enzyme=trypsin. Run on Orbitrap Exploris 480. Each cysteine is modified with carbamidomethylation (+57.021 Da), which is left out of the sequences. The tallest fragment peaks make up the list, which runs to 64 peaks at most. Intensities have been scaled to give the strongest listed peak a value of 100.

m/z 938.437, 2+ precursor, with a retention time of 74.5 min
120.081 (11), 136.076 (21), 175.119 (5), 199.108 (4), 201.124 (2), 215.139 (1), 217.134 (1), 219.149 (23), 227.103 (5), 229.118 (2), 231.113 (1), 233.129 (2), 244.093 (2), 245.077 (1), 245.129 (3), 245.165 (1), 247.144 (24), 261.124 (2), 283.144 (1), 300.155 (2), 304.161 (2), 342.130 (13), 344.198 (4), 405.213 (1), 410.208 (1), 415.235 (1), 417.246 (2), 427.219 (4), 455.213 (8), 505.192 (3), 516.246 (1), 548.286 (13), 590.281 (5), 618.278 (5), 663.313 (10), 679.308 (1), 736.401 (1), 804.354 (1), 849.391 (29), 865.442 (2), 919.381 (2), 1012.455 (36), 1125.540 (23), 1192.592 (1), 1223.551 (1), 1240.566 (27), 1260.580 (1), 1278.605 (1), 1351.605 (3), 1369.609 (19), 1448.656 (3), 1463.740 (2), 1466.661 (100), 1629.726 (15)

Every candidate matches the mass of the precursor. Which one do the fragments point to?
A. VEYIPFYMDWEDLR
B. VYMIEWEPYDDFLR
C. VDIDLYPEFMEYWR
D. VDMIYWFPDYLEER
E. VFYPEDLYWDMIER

Answer: E

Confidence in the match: 0.99
Fragment annotation:
imm(F): 120.081
imm(Y): 136.076
y1: 175.119
internal PE-CO: 199.108
internal DL-CO: 201.124
a2: 219.149
internal PE: 227.103
internal DL: 229.118
internal YP-CO: 233.129
internal ED: 245.077
b2: 247.144
internal YP: 261.124
y2: 304.161
internal PED: 342.130
b3: 410.208
y3: 417.246
internal PEDL: 455.213
internal YPED: 505.192
y4: 548.286
internal PEDLY: 618.278
y5: 663.313
internal PEDLYW: 804.354
y6: 849.391
y7: 1012.455
y8: 1125.540
y9-NH3: 1223.551
y9: 1240.566
y10-H2O: 1351.605
y10: 1369.609
y11-H2O: 1448.656
y11: 1466.661
y12: 1629.726